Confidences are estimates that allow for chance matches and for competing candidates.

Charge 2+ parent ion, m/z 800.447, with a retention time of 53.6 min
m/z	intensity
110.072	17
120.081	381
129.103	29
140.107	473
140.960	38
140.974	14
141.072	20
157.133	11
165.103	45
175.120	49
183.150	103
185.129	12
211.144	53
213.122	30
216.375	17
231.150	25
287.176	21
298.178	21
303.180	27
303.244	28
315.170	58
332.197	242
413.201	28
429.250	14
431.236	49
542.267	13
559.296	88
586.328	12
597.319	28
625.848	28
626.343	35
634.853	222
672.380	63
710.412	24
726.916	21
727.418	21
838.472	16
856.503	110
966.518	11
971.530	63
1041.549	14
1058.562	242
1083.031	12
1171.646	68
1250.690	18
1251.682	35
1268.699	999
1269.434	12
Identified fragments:
- 1268.699: y10
- 120.081: imm. F
- 1058.562: y8
- 332.197: b2
- 634.853: y10++
- 856.503: y6
- 183.150: internal PL-CO
- 559.296: y4
- 1171.646: y9
- 971.530: y7
- 672.380: y5
- 315.170: b2-NH3
- 211.144: internal PL
- 175.120: y1
- 431.236: y3
- 1251.682: y10-NH3
- 626.343: y10-NH3++
- 413.201: internal PLSD
- 625.848: y10-H2O++
- 303.180: y2
- 710.412: internal PLSDK[Propionyl]I
- 727.418: y11++ M+1
- 726.916: y11++
- 298.178: internal PLS
- 1250.690: y10-H2O
- 429.250: b3
- 542.267: y4-NH3
- 586.328: y9++
Candidate peptides:
- FK[Propionyl]PLSDK[Propionyl]IQQQR 90%
Molecular formula: C72H118N20O21; Monoisotopic mass: 1598.8780 Da; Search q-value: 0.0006; Measured neutral mass: 1598.879 Da

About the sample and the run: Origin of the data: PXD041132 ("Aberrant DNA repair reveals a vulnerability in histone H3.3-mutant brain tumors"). Organism: Homo sapiens. The digesting enzyme was trypsin. Instrument used: Q Exactive HF. Fragmentation used: HCD.